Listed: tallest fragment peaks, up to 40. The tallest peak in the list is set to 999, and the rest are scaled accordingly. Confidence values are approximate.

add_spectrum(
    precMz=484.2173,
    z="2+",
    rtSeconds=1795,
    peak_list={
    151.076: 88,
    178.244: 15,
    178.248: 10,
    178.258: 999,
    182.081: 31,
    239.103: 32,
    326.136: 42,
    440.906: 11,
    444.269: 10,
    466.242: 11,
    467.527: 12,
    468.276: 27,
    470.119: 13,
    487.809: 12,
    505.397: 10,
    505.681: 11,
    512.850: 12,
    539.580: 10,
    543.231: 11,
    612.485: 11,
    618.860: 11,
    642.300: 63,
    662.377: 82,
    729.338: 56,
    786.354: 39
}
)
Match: NHYQVSGY (98%)
Calculated monoisotopic mass: 966.4195 Da
Cleavages seen: 4 of 7
Protein's organism: Homo sapiens
Measured neutral mass: 966.420 Da
Residues whose order the peaks leave open: N1-Q4
Fragment matches:
182.081,y1+
239.103,y2+
326.136,y3+
543.231,b4+
642.300,b5+
729.338,b6+
786.354,b7+

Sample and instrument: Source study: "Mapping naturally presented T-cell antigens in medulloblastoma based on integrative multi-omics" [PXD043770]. Taxonomy: Homo sapiens. Recorded for this sample: material: brain tumor tissue; clinical group: medulloblastoma; extract: HLA class I immunoprecipitation (W6/32). Peptides analyzed as is, no protease digest. The measurements used Orbitrap Fusion Lumos as the mass spectrometer and CID for fragmentation.